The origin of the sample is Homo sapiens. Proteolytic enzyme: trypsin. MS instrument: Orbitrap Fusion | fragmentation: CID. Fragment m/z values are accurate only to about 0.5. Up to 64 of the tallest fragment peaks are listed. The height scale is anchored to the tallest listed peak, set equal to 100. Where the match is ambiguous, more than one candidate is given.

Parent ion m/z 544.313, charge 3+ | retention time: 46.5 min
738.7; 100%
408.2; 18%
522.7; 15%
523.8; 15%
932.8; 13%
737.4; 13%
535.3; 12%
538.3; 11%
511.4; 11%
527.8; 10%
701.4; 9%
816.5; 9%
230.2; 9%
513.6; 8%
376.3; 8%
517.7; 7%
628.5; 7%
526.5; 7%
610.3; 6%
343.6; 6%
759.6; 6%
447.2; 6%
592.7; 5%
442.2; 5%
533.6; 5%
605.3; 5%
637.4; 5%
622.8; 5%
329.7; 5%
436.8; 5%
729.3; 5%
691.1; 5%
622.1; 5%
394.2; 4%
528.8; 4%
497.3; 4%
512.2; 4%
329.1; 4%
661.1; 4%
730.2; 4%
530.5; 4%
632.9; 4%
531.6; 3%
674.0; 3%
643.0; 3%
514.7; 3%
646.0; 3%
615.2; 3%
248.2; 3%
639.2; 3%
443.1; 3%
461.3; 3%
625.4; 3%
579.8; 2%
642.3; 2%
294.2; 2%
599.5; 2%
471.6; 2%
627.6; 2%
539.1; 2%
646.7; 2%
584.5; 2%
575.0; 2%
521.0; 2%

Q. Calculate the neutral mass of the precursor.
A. M = (m/z − 1.00728) × 3 = 1629.917 Da.

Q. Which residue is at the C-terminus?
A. Lysine, symbol K.

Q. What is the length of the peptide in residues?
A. Peptide length = 8 residues.

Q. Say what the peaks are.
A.
y1 +K[TMT6plex] 376.3
y2 +A 447.2
y3 +Y 610.3
y5 +GC[Methylthio] 816.5
y7^2 +VE 522.7
b3^2 +[TMT6plex]-K[TMT6plex]VE 408.2
b5^2 +GC[Methylthio] 511.4

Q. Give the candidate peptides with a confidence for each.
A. [TMT6plex]-K[TMT6plex]VEGC[Methylthio]YAK[TMT6plex]
Probability: 99%

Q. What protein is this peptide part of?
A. Leukocyte surface antigen CD53 (CD53, P19397), residues 166 to 173.